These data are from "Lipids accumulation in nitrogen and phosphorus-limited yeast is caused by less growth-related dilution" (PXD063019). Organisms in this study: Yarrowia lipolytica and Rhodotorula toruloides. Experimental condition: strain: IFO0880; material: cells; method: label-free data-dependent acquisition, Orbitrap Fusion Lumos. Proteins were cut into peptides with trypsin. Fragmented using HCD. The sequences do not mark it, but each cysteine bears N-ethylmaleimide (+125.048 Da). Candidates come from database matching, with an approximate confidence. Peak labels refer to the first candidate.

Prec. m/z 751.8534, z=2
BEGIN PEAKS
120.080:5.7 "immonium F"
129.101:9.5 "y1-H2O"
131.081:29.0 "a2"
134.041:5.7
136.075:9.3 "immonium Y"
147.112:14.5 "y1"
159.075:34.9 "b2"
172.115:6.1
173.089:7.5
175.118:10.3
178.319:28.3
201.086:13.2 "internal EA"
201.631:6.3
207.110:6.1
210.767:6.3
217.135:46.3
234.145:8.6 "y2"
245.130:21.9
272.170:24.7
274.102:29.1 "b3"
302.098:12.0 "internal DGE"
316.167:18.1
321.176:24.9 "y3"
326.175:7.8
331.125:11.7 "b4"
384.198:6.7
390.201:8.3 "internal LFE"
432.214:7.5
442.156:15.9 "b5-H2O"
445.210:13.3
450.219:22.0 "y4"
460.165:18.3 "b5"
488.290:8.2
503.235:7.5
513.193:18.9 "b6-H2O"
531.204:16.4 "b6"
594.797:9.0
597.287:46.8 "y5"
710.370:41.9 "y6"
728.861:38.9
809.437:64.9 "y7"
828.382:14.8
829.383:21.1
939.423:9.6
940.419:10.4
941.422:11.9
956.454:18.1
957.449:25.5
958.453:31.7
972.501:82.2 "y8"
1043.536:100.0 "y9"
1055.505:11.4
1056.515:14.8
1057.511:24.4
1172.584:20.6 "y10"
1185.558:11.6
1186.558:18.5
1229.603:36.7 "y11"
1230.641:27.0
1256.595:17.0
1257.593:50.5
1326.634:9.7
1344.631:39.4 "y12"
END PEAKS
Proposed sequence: SADGEAYVLFESSK
Match confidence: high
Modified residues: none | Elemental formula: C66H99N15O25 | Calculated monoisotopic mass: 1501.6937 Da | Precursor error: -0.9 ppm | Cleavages seen: 12 of 13 | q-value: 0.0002 | Measured neutral mass: 1501.692 Da | Order not shown by the fragments: S1-A2